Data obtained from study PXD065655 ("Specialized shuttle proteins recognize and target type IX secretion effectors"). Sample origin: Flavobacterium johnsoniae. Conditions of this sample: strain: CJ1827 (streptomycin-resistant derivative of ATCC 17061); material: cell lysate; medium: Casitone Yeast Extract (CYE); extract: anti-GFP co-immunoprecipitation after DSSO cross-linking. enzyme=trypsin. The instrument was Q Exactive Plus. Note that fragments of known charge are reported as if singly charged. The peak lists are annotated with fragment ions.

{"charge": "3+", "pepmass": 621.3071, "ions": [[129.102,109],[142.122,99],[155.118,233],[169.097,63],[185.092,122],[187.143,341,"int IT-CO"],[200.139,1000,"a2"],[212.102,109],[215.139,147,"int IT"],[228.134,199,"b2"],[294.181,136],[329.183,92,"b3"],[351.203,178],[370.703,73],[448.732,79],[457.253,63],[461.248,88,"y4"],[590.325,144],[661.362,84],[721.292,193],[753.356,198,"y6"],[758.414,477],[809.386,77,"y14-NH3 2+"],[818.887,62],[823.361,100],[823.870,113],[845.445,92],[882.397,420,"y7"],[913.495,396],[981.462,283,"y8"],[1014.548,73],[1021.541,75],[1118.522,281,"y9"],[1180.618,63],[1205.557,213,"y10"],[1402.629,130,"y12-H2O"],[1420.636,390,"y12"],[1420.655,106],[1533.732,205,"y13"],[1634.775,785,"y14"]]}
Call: [Carbamidomethyl]-GITINTSHVEYETANR (more likely than not)